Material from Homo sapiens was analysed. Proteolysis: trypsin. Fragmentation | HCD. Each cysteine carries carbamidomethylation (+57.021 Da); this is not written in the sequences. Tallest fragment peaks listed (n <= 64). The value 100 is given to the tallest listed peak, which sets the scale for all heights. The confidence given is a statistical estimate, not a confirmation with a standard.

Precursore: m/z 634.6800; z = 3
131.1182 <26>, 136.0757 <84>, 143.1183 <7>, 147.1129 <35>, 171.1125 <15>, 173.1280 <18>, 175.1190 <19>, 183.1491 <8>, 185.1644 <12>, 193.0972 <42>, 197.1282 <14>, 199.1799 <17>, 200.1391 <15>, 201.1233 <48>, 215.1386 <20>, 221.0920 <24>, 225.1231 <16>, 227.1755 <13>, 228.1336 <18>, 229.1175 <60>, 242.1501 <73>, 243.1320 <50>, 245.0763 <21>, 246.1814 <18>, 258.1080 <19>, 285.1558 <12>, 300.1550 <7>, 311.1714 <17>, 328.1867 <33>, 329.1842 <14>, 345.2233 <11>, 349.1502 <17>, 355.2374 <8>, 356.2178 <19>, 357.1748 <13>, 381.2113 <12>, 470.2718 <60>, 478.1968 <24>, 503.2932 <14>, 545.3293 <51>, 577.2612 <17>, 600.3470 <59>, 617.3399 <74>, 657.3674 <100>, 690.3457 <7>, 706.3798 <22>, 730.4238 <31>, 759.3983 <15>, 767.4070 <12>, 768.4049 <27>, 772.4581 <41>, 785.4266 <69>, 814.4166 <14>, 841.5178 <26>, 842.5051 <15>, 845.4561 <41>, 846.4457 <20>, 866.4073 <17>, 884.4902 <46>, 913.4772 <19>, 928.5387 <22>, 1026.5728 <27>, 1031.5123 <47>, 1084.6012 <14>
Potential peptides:
1) GYQEVIQSIVQGPGTLGR (confidence 90%)
Modifications: none; Elemental formula: C83H136N24O27; Share of listed intensity explained: 34%; Bonds covered: 13 of 17; Taxon: Homo sapiens; Neutral mass: 1901.018 Da; Residues whose order the peaks leave open: G1-Y2, S8-I9, G14-T15, L16-G17
Fragment matches: 175.1190 y1; 345.2233 y3; 503.2932 y5; 600.3470 y6; 657.3674 y7; 329.1842 y7^2; 785.4266 y8; 884.4902 y9; 1084.6012 y11; 221.0920 b2; 349.1502 b3; 478.1968 b4; 577.2612 b5; 690.3457 b6; 768.4049 y8-NH3; 193.0972 a2; 285.1558 internal VQG; 357.1748 internal QEV; 136.0757 Y immonium